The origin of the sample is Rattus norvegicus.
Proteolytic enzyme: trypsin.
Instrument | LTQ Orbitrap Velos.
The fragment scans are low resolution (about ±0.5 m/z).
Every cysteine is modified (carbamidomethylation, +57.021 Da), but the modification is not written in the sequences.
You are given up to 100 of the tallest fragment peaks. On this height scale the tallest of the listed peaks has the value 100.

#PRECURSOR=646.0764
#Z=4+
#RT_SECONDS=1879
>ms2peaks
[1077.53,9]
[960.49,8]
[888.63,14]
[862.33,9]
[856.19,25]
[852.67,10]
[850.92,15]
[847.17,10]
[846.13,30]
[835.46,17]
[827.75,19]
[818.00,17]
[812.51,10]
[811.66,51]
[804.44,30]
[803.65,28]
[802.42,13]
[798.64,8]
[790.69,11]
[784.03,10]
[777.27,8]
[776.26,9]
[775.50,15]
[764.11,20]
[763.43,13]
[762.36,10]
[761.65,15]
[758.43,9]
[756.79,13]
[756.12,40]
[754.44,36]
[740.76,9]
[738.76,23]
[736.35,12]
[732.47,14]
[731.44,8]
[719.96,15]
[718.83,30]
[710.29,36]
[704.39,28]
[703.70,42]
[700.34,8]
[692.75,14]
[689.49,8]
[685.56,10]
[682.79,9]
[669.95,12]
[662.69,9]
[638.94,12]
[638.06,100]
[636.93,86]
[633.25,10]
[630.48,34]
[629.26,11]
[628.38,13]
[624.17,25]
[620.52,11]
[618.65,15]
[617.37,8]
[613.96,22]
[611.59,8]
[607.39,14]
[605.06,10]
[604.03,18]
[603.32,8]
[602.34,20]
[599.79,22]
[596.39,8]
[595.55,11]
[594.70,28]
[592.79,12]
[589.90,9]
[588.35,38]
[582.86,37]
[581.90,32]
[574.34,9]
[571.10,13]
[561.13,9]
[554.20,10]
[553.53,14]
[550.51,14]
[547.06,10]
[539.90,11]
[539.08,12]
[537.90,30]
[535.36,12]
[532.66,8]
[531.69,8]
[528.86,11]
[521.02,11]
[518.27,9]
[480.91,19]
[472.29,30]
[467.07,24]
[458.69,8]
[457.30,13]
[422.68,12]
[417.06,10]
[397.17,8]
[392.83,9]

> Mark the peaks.
581.90 [y10++] | 638.06 [y11++] | 703.70 [y12++] | 754.44 [y13++] | 811.66 [y14++] | 617.37 [y16+++] | 732.47 [b6] | 960.49 [b8] | 537.90 [b9++] | 588.35 [b10++] | 710.29 [b12++]

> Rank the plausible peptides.
LGQYRNEVNTMLGQSTEELRSR
Reliability: secure, 99%

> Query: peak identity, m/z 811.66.
m/z 811.66: y14++, the last 14 residues (NTMLGQSTEELRSR), charge 2+.

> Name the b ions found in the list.
b6, b8, b9, b10 and b12.

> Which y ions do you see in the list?
y10, y11, y12, y13, y14 and y16.